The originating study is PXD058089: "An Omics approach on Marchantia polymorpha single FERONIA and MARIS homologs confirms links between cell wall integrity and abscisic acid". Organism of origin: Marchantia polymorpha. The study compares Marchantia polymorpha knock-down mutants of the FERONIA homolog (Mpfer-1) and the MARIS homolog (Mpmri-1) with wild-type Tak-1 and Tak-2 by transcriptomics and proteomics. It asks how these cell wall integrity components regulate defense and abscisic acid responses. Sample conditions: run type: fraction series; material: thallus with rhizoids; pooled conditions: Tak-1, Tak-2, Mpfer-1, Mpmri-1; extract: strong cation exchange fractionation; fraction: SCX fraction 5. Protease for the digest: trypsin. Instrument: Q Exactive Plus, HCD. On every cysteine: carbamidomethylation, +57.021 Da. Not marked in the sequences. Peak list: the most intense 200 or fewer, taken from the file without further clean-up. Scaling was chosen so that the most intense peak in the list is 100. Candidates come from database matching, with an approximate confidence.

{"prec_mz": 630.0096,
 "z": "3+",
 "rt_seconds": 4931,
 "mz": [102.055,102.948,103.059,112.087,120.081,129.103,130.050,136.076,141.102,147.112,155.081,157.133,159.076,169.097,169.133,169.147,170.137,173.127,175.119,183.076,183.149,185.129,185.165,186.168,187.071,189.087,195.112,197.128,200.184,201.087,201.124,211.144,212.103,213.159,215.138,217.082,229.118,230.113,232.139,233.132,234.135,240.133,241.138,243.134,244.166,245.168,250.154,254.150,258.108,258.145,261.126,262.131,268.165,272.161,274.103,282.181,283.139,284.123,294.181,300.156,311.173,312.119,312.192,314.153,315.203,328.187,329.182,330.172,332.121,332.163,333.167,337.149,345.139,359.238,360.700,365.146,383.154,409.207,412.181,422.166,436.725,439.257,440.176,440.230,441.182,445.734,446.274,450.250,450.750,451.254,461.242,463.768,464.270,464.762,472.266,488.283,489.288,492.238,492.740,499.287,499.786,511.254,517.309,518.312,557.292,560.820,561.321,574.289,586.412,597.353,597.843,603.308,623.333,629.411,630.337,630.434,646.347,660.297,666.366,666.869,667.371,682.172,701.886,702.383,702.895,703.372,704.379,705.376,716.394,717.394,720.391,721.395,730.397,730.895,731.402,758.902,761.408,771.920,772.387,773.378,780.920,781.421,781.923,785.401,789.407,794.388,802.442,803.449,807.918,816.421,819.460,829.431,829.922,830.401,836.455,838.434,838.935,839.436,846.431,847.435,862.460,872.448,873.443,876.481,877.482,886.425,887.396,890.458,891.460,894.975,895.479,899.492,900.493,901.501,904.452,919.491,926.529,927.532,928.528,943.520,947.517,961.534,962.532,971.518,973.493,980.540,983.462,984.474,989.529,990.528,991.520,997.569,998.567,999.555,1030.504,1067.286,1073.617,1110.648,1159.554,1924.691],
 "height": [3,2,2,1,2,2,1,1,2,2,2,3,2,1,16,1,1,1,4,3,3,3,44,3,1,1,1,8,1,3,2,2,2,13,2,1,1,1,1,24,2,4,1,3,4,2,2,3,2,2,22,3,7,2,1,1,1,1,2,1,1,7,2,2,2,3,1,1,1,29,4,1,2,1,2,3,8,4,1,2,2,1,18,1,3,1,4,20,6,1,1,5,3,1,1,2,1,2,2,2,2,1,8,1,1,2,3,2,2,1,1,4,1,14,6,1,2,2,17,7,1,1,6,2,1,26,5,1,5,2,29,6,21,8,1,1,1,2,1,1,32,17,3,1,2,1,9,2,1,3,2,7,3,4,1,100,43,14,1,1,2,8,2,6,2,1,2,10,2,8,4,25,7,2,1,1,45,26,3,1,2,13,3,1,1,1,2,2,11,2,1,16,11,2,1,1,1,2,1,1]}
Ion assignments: nothing assigned
Proposed peptide: not identified
Precursor neutral mass: 1887.007 Da